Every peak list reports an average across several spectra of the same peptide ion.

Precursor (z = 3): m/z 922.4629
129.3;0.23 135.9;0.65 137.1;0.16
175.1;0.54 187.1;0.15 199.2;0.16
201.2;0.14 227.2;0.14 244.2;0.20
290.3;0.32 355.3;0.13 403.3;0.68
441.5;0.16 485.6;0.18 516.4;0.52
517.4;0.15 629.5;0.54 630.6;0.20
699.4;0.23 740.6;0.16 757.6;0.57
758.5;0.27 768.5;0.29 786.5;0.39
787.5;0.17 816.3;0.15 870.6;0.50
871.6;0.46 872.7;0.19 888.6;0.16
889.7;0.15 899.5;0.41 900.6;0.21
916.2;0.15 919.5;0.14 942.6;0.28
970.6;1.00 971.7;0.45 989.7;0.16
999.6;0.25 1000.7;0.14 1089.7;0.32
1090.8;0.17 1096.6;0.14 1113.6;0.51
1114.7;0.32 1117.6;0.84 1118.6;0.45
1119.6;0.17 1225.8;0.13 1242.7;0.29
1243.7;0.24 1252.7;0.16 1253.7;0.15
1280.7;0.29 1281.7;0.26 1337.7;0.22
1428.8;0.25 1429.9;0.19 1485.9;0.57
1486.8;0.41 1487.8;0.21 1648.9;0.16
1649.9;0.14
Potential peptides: {"VRENAESIAFYGGEENELQLLLDR": "99%"}
Modifications: none
Calculated mass: 2764.3668 Da
Matched intensity: 76%
Fragment matches:
| m/z | ion |
|---|---|
| 175.1 | y1+ |
| 290.3 | y2+ |
| 403.3 | y3+ |
| 516.4 | y4+ |
| 517.4 | y4+ 13C |
| 629.5 | y5+ |
| 630.6 | y5+ 13C |
| 699.4 | b6+ |
| 740.6 | y6-NH3+ |
| 757.6 | y6+ |
| 758.5 | y6+ 13C |
| 768.5 | b7-H2O+ |
| 786.5 | b7+ |
| 787.5 | b7+ 13C |
| 870.6 | y7+ |
| 899.5 | b8+ |
| 900.6 | b8+ 13C |
| 942.6 | a9+ |
| 970.6 | b9+ |
| 971.7 | b9+ 13C |
| 999.6 | y8+ |
| 1000.7 | y8+ 13C |
| 1089.7 | a10+ or y19-H2O++ |
| 1096.6 | y9-NH3+ |
| 1113.6 | y9+ |
| 1114.7 | y9+ 13C |
| 1117.6 | b10+ |
| 1118.6 | b10+ 13C |
| 1225.8 | y10-NH3+ |
| 1242.7 | y10+ |
| 1243.7 | y10+ 13C |
| 1252.7 | a11+ |
| 1280.7 | b11+ |
| 1281.7 | b11+ 13C |
| 1337.7 | b12+ |
| 1428.8 | y12+ |
| 1429.9 | y12+ 13C |
| 1485.9 | y13+ |
| 1486.8 | y13+ 13C |
| 1648.9 | y14+ |
| 1649.9 | y14+ 13C |

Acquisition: The sample is from Zea mays. Fragmentation was carried out by HCD. Expect fragment mass errors of up to 0.5 m/z.